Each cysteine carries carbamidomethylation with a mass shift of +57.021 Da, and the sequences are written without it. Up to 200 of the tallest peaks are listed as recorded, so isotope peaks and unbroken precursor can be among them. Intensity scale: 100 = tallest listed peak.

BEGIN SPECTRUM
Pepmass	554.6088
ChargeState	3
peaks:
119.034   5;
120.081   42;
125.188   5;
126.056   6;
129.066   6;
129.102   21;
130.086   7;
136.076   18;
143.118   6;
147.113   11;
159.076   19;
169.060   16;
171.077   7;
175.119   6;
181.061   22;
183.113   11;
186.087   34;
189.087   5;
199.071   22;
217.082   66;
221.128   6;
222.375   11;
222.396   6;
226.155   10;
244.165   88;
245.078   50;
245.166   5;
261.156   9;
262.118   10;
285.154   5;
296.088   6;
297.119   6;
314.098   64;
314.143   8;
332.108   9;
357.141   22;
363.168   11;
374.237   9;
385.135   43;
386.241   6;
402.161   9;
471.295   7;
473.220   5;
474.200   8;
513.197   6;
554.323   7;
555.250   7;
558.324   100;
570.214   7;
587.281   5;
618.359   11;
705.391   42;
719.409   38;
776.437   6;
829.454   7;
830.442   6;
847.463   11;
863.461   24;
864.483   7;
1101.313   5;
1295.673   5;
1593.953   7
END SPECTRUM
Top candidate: ESDAQGQVQTFNLPK (very high)
Modified residues: none
Elemental formula: C71H112N20O26
Calculated mass: 1660.8057 Da
Precursor error: -0.7 ppm
Protein's organism: Verticillium dahliae
Precursor neutral mass: 1660.805 Da
Order taken from the database: E1-S2, A4-V8, N12-L13
Assignments: 244.165: y2 | 217.082: b2 | 314.098: b3-18 | 385.135: b4-18 | 120.081: immonium F | 719.409: y6 | 186.087: QG internal | 199.071: b2-18 | 129.102: y1-18 | 147.113: y1 | 363.168: TFN internal | 847.463: y7 | 618.359: y5 | 262.118: FN internal | 226.155: y2-18 | 402.161: SDAQ internal | 332.108: b3 | 471.295: y4 | 570.214: b6-18 | 130.086: y1-17 | 829.454: y7-18 | 830.442: y7-17 | 513.197: b5-18 | 189.087: a2 | 285.154: GQV internal | 245.166: y2 isotope

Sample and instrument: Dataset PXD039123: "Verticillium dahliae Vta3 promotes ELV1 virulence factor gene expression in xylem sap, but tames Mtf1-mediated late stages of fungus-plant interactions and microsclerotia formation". The sample derives from Verticillium dahliae JR2. Experimental condition: strain: JR2; material: mycelium; medium: potato dextrose medium; time: 5 days growth; extract: GFP-Trap pull-down eluate. Cleaved with trypsin. Analysis was carried out on Q Exactive HF. Fragments with a clear isotope pattern were recalculated as singly charged ions.